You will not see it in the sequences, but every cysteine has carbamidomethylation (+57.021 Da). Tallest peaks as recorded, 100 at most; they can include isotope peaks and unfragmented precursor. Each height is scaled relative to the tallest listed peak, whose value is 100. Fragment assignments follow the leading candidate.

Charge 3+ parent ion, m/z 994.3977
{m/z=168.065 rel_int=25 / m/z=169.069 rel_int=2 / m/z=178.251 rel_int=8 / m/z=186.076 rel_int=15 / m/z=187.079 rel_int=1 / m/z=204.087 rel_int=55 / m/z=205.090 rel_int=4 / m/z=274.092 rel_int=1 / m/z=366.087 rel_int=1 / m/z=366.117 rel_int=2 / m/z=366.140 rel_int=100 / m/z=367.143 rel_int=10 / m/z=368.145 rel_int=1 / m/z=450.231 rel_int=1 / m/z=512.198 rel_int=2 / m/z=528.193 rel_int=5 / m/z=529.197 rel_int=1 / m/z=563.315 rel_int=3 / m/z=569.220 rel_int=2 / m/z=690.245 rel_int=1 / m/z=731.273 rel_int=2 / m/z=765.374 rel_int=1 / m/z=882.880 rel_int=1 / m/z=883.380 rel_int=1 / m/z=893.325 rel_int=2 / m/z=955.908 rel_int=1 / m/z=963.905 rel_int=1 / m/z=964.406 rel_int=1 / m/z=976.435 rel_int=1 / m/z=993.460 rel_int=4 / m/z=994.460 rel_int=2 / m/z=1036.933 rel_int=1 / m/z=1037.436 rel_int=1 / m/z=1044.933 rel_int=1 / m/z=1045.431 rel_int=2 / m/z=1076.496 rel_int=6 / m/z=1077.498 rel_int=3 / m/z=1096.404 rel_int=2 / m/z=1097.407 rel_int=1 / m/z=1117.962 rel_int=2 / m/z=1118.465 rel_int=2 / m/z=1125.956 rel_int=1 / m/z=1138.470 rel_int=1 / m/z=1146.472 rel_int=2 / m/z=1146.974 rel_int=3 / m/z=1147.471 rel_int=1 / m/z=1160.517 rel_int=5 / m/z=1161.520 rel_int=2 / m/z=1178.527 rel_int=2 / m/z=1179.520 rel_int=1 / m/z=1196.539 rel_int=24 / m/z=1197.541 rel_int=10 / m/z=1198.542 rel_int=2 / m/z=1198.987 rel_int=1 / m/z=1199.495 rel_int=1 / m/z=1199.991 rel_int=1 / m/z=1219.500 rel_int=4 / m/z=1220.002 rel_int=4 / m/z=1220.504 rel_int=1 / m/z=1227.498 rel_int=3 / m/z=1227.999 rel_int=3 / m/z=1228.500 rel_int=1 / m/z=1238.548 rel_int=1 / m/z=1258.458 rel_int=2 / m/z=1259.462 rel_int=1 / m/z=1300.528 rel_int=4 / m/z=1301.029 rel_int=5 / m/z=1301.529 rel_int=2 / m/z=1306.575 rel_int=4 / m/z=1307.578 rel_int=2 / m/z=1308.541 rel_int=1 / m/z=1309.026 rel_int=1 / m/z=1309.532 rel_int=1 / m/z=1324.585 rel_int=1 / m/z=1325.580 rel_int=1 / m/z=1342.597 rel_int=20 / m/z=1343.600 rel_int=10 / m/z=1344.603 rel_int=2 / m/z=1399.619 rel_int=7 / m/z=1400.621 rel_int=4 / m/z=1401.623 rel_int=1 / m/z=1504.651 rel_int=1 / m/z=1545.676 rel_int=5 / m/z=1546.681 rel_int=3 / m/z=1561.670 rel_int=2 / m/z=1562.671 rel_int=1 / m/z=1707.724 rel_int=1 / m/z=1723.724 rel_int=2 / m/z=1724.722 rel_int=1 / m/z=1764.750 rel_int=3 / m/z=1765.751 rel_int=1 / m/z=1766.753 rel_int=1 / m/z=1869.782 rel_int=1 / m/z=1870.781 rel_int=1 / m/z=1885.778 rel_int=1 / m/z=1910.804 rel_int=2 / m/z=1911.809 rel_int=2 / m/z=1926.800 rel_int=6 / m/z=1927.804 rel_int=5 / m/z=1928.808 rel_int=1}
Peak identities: -
Rank 1: unidentified
Precursor neutral mass: 2980.171 Da

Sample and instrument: Species of origin: Homo sapiens. Digestion: trypsin. Which instrument and fragmentation? Orbitrap Fusion Lumos and HCD.